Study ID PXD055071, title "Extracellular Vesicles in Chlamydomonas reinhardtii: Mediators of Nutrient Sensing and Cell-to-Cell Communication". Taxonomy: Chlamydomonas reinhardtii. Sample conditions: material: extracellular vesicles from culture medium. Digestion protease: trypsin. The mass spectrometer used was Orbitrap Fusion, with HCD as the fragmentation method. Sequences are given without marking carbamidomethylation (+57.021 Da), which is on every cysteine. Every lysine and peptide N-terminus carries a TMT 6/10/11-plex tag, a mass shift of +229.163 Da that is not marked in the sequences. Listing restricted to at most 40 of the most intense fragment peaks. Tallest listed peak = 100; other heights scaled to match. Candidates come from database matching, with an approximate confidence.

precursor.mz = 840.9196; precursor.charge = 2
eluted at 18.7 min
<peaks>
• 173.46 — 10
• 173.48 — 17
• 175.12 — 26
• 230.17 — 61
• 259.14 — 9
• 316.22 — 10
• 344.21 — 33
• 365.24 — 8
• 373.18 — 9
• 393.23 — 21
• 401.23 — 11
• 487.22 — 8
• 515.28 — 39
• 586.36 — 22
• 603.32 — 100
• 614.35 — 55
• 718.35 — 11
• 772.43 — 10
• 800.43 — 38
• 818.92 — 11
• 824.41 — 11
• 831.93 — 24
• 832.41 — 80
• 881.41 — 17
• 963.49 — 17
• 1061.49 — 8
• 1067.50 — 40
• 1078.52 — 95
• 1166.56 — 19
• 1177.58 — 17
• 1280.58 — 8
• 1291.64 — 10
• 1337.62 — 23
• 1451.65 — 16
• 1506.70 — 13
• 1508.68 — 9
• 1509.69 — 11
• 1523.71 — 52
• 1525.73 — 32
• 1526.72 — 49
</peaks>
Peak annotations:
ion	m/z
y1	175.12
intact tag	230.17
y2-NH3	259.14
a1	316.22
b1	344.21
y3-NH3	373.18
b2	401.23
y4-NH3	487.22
b3	515.28
y5	603.32
b4	614.35
y6	718.35
a5	772.43
b5	800.43
p-NH3^2	832.41
y7	881.41
b6	963.49
b7-NH3	1061.49
y8	1067.50
b7	1078.52
y9	1166.56
b8	1177.58
y10	1280.58
b9	1291.64
y11	1337.62
b11	1506.70
Assignment: NGNVWYDVNNTR 99%
Molecular formula: C70[13C]4H110N21[15N]O23; Precursor error: +1.7 ppm; Intensity explained: 72%; Cleavages seen: 10 of 11; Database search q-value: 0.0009; Protein match: Uncharacterized protein (CHLRE_09g406600v5, A8J7S1); Taxon: Chlamydomonas reinhardtii; Precursor neutral mass: 1679.825 Da